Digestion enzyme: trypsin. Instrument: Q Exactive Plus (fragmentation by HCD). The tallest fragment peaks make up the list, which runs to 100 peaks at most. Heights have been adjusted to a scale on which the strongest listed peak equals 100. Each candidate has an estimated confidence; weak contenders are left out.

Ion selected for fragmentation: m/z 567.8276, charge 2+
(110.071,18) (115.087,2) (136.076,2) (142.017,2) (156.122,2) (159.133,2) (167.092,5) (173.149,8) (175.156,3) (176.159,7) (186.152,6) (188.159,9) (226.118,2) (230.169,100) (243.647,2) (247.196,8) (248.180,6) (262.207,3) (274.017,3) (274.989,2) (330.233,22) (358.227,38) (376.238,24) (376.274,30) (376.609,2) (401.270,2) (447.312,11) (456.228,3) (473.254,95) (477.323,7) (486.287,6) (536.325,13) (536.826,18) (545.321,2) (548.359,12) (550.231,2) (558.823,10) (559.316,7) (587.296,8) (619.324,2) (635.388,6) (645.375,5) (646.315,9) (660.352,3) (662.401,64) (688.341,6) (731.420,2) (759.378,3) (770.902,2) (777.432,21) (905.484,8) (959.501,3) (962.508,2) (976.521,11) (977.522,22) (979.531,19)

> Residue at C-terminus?
K = lysine.

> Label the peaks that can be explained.
376.274 y1 +K[TMT6plex], 477.323 y2 +T, 548.359 y3 +A, 662.401 y5 +GG, 777.432 y6 +D, 358.227 b1 +[TMT6plex]-Q, 473.254 b2 +D, 587.296 b4 +GG, 759.378 b6 +AT, 645.375 y5-NH3, 456.228 b2-NH3, 330.233 a1, 558.823 p-H2O^2+, 559.316 p-NH3^2+, 230.169 cleaved tag

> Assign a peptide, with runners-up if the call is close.
[TMT6plex]-QDGGATK[TMT6plex]
How sure: 0.90
Other contenders: none

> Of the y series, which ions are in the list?
y1, y2, y3, y5 and y6.

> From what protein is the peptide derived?
Ribosome quality control complex subunit TCF25 (Tcf25, Q8R3L2), residues 106 to 112.